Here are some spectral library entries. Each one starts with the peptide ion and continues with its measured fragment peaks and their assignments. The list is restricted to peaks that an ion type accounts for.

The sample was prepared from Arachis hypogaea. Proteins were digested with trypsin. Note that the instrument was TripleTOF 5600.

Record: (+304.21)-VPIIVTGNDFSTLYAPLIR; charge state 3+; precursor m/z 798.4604
<p m="136.076" h="13"/> [Y immonium]
<p m="175.119" h="17"/> [y1]
<p m="201.124" h="5"/> [internal VT]
<p m="211.145" h="15"/> [internal PI]
<p m="235.108" h="6"/> [internal FS]
<p m="271.179" h="6"/> [y2-NH3]
<p m="282.180" h="4"/> [internal APL]
<p m="287.098" h="4"/> [internal GND]
<p m="288.202" h="4"/> [y2]
<p m="305.211" h="19"/> [intact tag]
<p m="376.286" h="7"/> [a1]
<p m="404.281" h="100"/> [b1]
<p m="481.310" h="11"/> [y4-NH3]
<p m="498.334" h="28"/> [y4]
<p m="552.350" h="4"/> [y5-NH3]
<p m="569.383" h="15"/> [y5]
<p m="586.423" h="4"/> [a3]
<p m="614.414" h="38"/> [b3]
<p m="727.507" h="20"/> [b4]
<p m="732.438" h="36"/> [y6]
<p m="826.573" h="6"/> [b5]
<p m="845.519" h="11"/> [y7]
<p m="946.580" h="10"/> [y8]
<p m="1033.590" h="18"/> [y9]
<p m="1180.668" h="5"/> [y10]
How sure: firm, 99%

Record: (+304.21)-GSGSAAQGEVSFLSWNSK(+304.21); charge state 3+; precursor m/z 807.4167
<p m="159.092" h="51"/> [W immonium]
<p m="305.211" h="54"/> [intact tag]
<p m="362.226" h="35"/> [b1]
<p m="449.268" h="22"/> [b2]
<p m="451.319" h="100"/> [y1]
<p m="506.284" h="26"/> [b3]
<p m="538.346" h="82"/> [y2]
<p m="565.325" h="34"/> [a4]
<p m="575.305" h="31"/> [b4-H2O]
<p m="593.321" h="52"/> [b4]
<p m="646.359" h="25"/> [b5-H2O]
<p m="652.405" h="33"/> [y3]
<p m="664.365" h="78"/> [b5]
<p m="735.391" h="35"/> [b6]
<p m="838.460" h="37"/> [y4]
<p m="863.440" h="83"/> [b7]
<p m="920.469" h="75"/> [b8]
<p m="925.500" h="64"/> [y5]
<p m="1038.576" h="34"/> [y6]
<p m="1049.498" h="76"/> [b9]
<p m="1148.567" h="22"/> [b10]
<p m="1185.646" h="21"/> [y7]
<p m="1217.591" h="64"/> [b11-H2O]
<p m="1272.703" h="21"/> [y8]
How sure: firm, 99%

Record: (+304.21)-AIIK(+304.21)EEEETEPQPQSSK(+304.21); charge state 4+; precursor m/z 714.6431
<p m="376.251" h="100"/> [b1]
<p m="425.748" h="35"/> [y5^2]
<p m="451.323" h="80"/> [y1]
<p m="489.330" h="38"/> [b2]
<p m="517.857" h="26"/> [b4^2]
<p m="538.348" h="52"/> [y2]
<p m="625.371" h="78"/> [y3]
<p m="646.893" h="21"/> [b6^2]
<p m="736.420" h="21"/> [y4-NH3]
<p m="850.485" h="61"/> [y5]
<p m="890.970" h="43"/> [b10^2]
<p m="1550.856" h="43"/> [b8]
<p m="1633.946" h="45"/> [b9-H2O]
How sure: firm, 99%

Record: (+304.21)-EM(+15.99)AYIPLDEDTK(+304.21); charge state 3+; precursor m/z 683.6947
<p m="136.075" h="81"/> [Y immonium]
<p m="305.215" h="41"/> [intact tag]
<p m="434.252" h="46"/> [b1]
<p m="451.319" h="100"/> [y1]
<p m="581.285" h="30"/> [b2]
<p m="652.326" h="72"/> [b3]
<p m="662.366" h="40"/> [precursor-CH4SO^3]
<p m="667.394" h="34"/> [y3]
<p m="796.437" h="40"/> [y4]
<p m="815.382" h="69"/> [b4]
<p m="928.485" h="36"/> [b5]
<p m="1121.600" h="30"/> [y7]
How sure: good, 90%